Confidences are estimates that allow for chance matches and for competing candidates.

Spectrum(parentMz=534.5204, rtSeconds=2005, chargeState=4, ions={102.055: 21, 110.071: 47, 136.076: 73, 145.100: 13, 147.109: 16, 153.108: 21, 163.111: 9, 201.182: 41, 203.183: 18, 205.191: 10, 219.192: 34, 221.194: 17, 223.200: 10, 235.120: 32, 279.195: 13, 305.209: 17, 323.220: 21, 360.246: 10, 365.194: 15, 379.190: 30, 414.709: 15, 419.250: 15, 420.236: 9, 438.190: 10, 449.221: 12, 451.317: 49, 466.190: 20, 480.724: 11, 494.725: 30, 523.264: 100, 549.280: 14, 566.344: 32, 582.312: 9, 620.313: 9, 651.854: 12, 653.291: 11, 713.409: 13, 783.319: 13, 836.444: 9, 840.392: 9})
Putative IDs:
1) (itraq8)-EDAHAC(cam)YATVFDK(itraq8) [75%]
Marked peaks: 451.317 y1, 566.344 y2, 713.409 y3, 549.280 b2, 620.313 b3, 379.190 b4++, 414.709 b5++, 494.725 b6++, 653.291 b9-H2O++, 102.055 imm E, 110.071 imm H, 136.076 imm Y, 305.209 intact tag

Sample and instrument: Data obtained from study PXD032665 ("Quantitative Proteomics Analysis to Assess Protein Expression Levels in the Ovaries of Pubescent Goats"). Species: Capra hircus. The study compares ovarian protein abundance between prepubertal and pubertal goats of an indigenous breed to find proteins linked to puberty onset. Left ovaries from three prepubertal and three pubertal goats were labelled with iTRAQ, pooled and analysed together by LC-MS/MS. Recorded for this sample: strain: Anhui white goat; material: ovary; itraq mix: prepubertal and pubertal ovaries. Digestion enzyme: trypsin. Instrument of acquisition: Q Exactive HF.